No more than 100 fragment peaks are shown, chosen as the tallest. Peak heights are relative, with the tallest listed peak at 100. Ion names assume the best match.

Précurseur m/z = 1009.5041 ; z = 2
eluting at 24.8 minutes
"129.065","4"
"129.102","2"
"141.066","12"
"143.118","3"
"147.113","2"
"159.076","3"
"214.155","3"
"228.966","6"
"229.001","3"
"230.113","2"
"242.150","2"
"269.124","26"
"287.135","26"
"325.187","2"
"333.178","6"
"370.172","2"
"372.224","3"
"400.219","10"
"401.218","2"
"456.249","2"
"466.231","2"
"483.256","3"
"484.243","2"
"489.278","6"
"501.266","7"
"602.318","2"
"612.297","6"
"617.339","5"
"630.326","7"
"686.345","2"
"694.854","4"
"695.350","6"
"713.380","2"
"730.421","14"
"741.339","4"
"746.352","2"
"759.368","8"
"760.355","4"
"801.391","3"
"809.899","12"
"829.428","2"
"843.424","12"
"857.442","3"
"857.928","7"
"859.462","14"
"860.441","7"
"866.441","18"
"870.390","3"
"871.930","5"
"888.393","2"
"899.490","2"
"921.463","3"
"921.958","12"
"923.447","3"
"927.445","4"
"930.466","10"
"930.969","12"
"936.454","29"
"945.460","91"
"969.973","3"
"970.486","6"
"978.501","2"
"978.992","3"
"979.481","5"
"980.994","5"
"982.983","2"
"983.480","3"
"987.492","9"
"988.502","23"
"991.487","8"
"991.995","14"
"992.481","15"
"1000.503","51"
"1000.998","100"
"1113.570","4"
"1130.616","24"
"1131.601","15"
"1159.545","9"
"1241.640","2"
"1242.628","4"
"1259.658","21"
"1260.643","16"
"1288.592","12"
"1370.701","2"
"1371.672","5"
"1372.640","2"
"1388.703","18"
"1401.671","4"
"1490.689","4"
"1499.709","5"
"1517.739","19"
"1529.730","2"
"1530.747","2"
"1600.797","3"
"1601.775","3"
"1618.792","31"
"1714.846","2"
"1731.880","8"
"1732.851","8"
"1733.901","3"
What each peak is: y1 147.113, y3 333.178, y4 489.278, y5 617.339, y6 730.421, y7 859.462, y8 988.502, y9 1130.616, y10 1259.658, y10^2 630.326, y11 1388.703, y11^2 694.854, y12 1517.739, y12^2 759.368, y13 1618.792, y13^2 809.899, y14 1731.880, y14^2 866.441, y15^2 930.466, y16^2 980.994, b2 159.076, b3 287.135, b4 400.219, b5 501.266, b8 888.393, b10 1159.545, b11 1288.592, b12 1401.671, b13 1529.730, b14^2 843.424, b15^2 871.930, b16^2 936.454, y1-H2O 129.102, y8-H2O 970.486, y10-H2O 1241.640, y10-NH3 1242.628, y11-H2O 1370.701, y11-NH3 1371.672, y11-NH3^2 686.345, y13-NH3 1601.775, y13-NH3^2 801.391, y14-NH3 1714.846, y14-H2O^2 857.442, y14-NH3^2 857.928, y15-H2O^2 921.463, y15-NH3^2 921.958, b2-H2O 141.066, b3-H2O 269.124, b5-H2O 483.256, b5-NH3 484.243, b6-H2O 612.297, b7-H2O 741.339, b8-H2O 870.390, b16-H2O^2 927.445, a4 372.224, p-H2O^2 1000.503, p-NH3^2 1000.998, internal QL-CO 214.155, internal TQ 230.113, internal QL 242.150, y11^2 isotope 695.350, y15^2 isotope 930.969
Rank 1: GTQLTEEEK(+14.02)EELQRGEK, strong
Modifications: methylation on K9
Molecular formula: C83H140N24O34
Theoretical neutral mass: 2016.9964 Da
Bond coverage: 16 of 16
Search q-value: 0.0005
Observed mass: 2016.994 Da

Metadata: Sample conditions: organism: Metallosphaera javensis; material: whole cells; treatment: none (host monoculture). Cleaved with trypsin. Spectra from Orbitrap Exploris 480, fragmentation method HCD.